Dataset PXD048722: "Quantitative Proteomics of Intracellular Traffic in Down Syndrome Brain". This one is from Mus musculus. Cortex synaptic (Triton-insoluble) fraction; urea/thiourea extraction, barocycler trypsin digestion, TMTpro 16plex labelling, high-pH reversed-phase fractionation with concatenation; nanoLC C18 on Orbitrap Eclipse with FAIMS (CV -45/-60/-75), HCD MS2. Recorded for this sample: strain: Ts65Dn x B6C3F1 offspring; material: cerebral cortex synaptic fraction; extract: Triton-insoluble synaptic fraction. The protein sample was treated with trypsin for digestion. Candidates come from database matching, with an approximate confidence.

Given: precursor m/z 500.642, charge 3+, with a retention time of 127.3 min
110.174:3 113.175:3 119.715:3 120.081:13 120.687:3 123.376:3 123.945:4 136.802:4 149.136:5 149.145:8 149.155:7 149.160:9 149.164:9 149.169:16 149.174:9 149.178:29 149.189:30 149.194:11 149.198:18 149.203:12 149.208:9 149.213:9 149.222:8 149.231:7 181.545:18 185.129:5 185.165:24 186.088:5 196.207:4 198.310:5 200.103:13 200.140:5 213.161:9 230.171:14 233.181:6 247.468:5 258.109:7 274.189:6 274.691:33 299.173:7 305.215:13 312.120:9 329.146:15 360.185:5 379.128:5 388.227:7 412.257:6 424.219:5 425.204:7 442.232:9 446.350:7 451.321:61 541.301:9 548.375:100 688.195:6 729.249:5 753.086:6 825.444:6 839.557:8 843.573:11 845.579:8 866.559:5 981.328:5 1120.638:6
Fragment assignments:
ion	m/z
y1 +K[TMTpro]	451.321
y2 +P	548.375
y2++	274.691
b2 +VI	213.161
b4 +AQ	412.257
b5 +E	541.301
a2	185.165
int LAN	299.173
int AQE	329.146
int IAQE	442.232
intact tag	305.215
Sequence: VIAQELANLPK[TMTpro]
P(correct): 99%
Other candidates: none
Matched intensity: 40%
Bonds covered: 5 of 10
From protein: Receptor-type tyrosine-protein phosphatase N2 (Ptprn2, P80560)
Protein positions: 103-113
Taxon: Mus musculus
Neutral mass: 1498.904 Da
Stretches of unproven order: V1-I2, A3-Q4, L6-L9